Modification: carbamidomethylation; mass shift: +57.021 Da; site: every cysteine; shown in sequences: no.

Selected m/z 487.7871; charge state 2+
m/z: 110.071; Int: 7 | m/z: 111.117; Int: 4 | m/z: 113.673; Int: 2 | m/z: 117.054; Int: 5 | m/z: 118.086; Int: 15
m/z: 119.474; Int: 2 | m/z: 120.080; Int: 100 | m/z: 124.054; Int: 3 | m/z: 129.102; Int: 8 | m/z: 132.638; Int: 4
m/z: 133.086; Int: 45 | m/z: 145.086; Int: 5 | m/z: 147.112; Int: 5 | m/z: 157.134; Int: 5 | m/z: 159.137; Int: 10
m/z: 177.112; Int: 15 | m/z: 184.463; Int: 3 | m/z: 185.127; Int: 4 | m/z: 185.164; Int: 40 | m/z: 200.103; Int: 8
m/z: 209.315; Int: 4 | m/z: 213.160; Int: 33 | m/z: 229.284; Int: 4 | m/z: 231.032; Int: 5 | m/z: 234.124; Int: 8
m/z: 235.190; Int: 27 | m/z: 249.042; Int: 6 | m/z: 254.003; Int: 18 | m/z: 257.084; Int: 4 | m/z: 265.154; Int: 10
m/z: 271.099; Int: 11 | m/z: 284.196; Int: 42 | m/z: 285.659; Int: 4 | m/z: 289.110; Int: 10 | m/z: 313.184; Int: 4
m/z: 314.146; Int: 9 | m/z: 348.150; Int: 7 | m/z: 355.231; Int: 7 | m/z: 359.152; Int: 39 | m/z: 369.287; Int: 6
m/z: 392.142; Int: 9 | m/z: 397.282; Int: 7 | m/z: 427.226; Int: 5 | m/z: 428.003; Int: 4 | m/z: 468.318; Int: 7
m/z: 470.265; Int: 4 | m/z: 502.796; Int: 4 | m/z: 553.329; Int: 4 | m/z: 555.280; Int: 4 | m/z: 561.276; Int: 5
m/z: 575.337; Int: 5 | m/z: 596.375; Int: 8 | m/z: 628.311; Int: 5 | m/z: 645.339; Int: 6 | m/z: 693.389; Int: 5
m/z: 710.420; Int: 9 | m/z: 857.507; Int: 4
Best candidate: VLAIAQNFV
Probability: 0.99
Could also be: nothing close
PTMs: none
Chemical formula: C46H75N11O12
Explained intensity: 48%
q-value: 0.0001
Precursor neutral mass: 973.560 Da
Assignments: 118.086 y(1), 120.080 imm F, 157.134 internal-LA-CO, 185.127 internal-LA, 185.164 a(2), 200.103 internal-AQ, 213.160 b(2), 265.154 y(2), 284.196 b(3), 313.184 internal-IAQ, 314.146 internal-AQN, 369.287 a(4), 397.282 b(4), 468.318 b(5), 596.375 b(6), 693.389 b(7)-NH3, 710.420 b(7)

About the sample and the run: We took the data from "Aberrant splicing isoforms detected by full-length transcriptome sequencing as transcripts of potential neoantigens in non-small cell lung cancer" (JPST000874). organism=Homo sapiens. Enzymatic digestion was performed using trypsin. The instrument was Orbitrap Fusion Lumos.